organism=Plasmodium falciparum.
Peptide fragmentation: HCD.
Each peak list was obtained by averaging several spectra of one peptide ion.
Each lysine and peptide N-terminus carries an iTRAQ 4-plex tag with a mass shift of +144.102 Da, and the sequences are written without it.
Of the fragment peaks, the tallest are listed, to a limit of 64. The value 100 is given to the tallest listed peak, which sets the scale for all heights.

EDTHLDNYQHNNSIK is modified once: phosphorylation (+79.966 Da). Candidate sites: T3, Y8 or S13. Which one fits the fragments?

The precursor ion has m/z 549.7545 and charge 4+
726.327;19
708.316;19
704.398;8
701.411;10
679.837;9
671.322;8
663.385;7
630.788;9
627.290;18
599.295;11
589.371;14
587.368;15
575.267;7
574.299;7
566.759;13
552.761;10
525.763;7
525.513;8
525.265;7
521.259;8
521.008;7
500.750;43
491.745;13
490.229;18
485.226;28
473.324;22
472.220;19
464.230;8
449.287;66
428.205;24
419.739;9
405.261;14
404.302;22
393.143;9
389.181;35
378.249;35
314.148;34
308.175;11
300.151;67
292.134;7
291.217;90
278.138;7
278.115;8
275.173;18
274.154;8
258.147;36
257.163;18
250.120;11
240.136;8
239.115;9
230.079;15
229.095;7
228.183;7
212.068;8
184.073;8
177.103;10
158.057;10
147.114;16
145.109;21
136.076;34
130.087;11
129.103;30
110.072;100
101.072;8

It sits on S13: EDTHLDNYQHNNS[Phospho]IK. b8++ at 566.759 and b9++ at 630.788: consistent with S13, not with Y8. For b4++ at 314.148, b6++ at 428.205 and b7++ at 485.226, S13 gives a match and placement on T3 gives none.

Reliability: firm
Annotated peaks:
mz,ion
110.072,imm(H)
291.217,y1
389.181,b2
136.076,imm(Y)
314.148,b4++
485.226,b7++
428.205,b6++
404.302,y2
473.324,y3-H3PO4
145.109,intact tag
472.220,b3-H2O
490.229,b3
627.290,b4
230.079,DN internal
587.368,y4-H3PO4
566.759,b8++
599.295,a4
250.120,NY-CO internal
701.411,y5-H3PO4
393.143,DNY internal
239.115,TH internal
679.837,y10-H3PO4++
419.739,y6-H3PO4++
630.788,b9++
525.513,prec-H3PO4++++ isotope
101.072,imm(Q)
274.154,b1
278.115,NY internal
525.763,prec-H3PO4++++ 2nd isotope
292.134,YQ internal
229.095,NN internal
525.265,prec-H3PO4++++